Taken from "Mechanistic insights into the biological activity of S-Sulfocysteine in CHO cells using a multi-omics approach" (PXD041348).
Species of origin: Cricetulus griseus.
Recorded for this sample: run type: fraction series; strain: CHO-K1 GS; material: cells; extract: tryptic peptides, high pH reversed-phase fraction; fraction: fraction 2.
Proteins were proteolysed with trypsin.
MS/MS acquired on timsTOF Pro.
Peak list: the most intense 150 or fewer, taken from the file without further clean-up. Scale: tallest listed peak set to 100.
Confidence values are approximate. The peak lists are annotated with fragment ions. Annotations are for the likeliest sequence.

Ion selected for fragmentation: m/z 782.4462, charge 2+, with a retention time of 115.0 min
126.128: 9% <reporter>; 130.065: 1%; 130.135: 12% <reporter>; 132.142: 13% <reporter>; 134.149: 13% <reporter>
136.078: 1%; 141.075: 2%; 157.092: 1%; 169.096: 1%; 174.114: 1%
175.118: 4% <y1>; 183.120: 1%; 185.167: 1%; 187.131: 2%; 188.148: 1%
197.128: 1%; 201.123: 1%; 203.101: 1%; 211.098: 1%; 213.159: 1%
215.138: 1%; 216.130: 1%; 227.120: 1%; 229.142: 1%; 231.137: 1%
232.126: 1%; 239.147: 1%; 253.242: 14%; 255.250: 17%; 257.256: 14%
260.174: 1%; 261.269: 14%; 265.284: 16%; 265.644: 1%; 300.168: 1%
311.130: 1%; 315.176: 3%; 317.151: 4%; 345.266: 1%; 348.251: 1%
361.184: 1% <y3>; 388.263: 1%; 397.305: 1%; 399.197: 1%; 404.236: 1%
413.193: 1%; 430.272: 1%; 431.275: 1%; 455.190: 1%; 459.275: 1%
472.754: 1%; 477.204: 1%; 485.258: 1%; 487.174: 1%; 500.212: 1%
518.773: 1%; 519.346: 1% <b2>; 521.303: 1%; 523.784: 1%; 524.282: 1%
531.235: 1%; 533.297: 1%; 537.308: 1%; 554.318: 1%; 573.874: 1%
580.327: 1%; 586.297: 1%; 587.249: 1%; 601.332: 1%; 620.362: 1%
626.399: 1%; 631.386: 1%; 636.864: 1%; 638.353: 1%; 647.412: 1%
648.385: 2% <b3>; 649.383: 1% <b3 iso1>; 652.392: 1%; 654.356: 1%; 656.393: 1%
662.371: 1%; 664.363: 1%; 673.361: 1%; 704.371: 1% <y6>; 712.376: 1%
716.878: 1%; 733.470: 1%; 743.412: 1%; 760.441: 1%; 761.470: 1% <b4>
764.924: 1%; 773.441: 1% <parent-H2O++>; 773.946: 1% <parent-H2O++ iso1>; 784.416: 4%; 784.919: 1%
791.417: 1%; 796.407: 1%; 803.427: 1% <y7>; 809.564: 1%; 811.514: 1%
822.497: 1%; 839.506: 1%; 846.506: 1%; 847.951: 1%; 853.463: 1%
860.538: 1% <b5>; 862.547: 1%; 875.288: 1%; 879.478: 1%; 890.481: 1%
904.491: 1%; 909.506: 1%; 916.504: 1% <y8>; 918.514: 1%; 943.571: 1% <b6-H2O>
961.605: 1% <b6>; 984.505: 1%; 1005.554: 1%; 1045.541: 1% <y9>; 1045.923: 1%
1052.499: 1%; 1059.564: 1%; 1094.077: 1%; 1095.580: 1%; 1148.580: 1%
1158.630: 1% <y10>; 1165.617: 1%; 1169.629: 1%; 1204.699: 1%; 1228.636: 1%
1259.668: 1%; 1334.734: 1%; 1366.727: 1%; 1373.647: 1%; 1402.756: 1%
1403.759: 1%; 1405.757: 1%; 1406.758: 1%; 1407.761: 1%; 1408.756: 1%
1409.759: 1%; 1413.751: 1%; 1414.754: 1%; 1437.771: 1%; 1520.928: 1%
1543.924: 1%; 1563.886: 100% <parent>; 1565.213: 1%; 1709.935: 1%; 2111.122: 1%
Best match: (tmtpro)-TLELVTIEGER
Conf.: 90%
Other candidates: none in contention
Modified residues: a TMTpro tag on the N-terminus; Formula: C62[13C]7H119N15[15N]2O23; Theoretical neutral mass: 1562.8840 Da; Precursor error: -3.9 ppm; Order taken from the database: I7-E8, G9-E10